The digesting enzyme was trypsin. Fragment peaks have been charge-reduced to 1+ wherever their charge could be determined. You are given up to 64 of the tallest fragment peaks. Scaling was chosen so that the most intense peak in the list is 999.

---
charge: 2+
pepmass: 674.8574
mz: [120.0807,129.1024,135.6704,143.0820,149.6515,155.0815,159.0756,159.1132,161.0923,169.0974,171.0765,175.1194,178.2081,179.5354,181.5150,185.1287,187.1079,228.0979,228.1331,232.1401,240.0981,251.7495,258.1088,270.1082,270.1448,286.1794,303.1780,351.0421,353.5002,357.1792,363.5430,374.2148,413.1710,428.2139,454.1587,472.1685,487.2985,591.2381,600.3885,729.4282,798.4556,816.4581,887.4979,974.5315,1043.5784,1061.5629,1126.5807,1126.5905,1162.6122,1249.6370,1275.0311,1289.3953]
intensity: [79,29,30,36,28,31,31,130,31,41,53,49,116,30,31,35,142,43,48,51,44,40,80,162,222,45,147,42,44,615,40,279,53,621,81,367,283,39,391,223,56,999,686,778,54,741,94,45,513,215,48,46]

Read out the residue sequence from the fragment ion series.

The precursor appears at m/z 674.8574 with charge 2+; its neutral mass is 1347.700 Da.

y series, C-terminal residue first, counted from water plus a proton (19.018):
y1 175.1194: +156.1016 = R
y2 232.1401: +57.0207 = G
y3 303.1780: +71.0379 = A
y4 374.2148: +71.0368 = A
y5 487.2985: +113.0837 = L/I
y6 600.3885: +113.0900 = L/I
y7 729.4282: +129.0397 = E
y8 816.4581: +87.0299 = S
y9 887.4979: +71.0398 = A
y10 974.5315: +87.0336 = S
y11 1061.5629: +87.0314 = S
y12 1162.6122: +101.0493 = T
y13 1249.6370: +87.0248 = S
Remaining mass between the last y ion and MH+: 99.07 = V

The peptide in the match is VSTSSASELLAAGR, at 1347.699 Da by calculation. Caveat: nothing in these steps tells L from I.

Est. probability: 99%
Marked peaks: 816.4581 y8, 974.5315 y10, 1061.5629 y11, 887.4979 y9, 357.1792 b4-H2O, 1162.6122 y12, 600.3885 y6, 487.2985 y5, 374.2148 y4, 729.4282 y7, 270.1448 b3-H2O, 1249.6370 y13, 303.1780 y3, 187.1079 b2, 159.1132 a2, 798.4556 y8-H2O, 232.1401 y2, 175.1194 y1, 169.0974 b2-H2O, 143.0820 internal AA, 185.1287 internal LA, 159.0756 internal SA